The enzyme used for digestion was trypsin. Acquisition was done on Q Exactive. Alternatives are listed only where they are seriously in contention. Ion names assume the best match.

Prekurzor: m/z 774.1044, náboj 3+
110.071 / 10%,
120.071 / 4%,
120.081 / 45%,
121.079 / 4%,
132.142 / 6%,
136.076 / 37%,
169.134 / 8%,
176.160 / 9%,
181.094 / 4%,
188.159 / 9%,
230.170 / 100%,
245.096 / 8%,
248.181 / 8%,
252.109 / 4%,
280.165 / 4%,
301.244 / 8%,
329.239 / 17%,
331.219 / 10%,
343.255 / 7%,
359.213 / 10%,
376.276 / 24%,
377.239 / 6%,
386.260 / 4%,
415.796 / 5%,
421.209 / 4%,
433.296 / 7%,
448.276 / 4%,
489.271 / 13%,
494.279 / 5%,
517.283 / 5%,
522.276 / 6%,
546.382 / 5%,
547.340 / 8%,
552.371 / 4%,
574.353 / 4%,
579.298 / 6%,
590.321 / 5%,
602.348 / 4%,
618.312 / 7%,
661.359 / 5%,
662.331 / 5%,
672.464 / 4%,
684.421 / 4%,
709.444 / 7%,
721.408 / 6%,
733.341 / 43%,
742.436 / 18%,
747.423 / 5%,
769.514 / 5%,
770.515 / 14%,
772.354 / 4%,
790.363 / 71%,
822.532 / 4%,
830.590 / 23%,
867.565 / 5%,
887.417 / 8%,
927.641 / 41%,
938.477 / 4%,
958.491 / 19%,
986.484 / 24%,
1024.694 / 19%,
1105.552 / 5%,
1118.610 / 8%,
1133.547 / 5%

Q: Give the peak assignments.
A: y1 +K[TMT6plex] (376.28) | y3 +PK[TMT6plex] (830.59) | y3^2 (415.80) | y4 +P (927.64) | y5 +P (1024.69) | b1 +[TMT6plex]-V (329.24) | b2 +C[Carbamidomethyl] (489.27) | b3 +E (618.31) | b4 +D (733.34) | b5 +G (790.36) | b6 +P (887.42) | b7 +V (986.48) | b8 +F (1133.55) | b5-H2O (772.35) | a1 (301.24) | a3 (590.32) | a7 (958.49) | a8 (1105.55) | internal-PPK[TMT6plex] (552.37) | F immonium (120.08) | Y immonium (136.08) | whole tag (230.17)

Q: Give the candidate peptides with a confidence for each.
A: [TMT6plex]-VC[Carbamidomethyl]EDGPVFYPPPK[TMT6plex]K[TMT6plex]
Assignment confidence: 99%

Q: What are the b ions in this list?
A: b1, b2, b3, b4, b5, b6, b7 and b8.